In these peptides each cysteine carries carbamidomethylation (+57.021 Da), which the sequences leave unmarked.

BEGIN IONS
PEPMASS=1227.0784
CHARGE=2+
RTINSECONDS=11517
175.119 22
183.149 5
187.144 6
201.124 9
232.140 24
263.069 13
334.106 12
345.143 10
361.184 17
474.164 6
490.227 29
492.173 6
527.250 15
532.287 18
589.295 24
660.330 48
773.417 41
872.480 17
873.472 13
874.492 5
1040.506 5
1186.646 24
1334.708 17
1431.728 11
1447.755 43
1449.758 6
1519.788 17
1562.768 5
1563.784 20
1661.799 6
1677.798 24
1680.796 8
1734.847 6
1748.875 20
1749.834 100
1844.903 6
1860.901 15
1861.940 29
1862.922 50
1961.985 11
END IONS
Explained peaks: none made
Putative IDs: no reliable match

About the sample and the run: The sample was taken from Schistosoma mansoni. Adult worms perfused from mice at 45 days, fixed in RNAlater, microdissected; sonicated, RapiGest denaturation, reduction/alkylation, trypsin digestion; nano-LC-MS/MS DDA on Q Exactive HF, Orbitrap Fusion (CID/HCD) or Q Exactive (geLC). Conditions of this sample: material: male posterior third (back end); time: adult, 45 days after mouse infection; sex: male. Proteins were cut into peptides with trypsin.